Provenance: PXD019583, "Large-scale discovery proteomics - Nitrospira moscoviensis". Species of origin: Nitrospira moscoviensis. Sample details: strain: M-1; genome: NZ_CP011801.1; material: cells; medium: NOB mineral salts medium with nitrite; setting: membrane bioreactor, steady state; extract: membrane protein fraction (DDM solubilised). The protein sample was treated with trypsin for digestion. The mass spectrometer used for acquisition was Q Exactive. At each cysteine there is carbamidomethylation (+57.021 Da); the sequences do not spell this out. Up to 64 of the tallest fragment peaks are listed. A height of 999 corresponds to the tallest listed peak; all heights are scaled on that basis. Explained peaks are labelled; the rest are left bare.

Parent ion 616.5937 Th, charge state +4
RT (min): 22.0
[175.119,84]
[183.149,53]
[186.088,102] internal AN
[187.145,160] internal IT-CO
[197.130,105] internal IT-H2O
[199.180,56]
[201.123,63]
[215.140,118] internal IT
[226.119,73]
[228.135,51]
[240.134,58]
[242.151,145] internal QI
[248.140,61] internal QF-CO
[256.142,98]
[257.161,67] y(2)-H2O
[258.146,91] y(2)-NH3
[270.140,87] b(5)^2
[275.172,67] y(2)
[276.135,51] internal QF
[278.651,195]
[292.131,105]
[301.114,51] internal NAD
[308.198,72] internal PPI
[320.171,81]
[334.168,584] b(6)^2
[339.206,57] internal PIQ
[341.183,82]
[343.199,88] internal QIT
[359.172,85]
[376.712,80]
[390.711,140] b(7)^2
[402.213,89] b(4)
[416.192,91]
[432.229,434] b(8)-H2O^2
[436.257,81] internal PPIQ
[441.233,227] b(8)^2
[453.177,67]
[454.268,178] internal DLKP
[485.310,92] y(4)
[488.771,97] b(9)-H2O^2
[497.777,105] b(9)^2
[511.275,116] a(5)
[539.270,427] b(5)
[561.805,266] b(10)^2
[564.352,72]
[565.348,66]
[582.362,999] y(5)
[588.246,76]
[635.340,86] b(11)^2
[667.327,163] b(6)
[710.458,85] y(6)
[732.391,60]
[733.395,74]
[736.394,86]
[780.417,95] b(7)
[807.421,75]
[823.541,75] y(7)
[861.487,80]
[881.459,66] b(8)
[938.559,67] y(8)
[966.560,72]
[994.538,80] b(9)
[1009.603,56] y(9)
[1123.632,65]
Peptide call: RTGSHQITIQFANADLKPPIQK
Assignment confidence: 0.99
Chemical formula: C109H179N33O32 | Error: +2.6 ppm | Share of listed intensity explained: 74% | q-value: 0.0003 | Protein: Protein translocase subunit SecD (secD, A0A0K2GGE0) | Organism: Nitrospira moscoviensis | Measured neutral mass: 2462.346 Da | Order not fixed by the main ion series: R1-S4, A12-N13, P19-I20, Q21-K22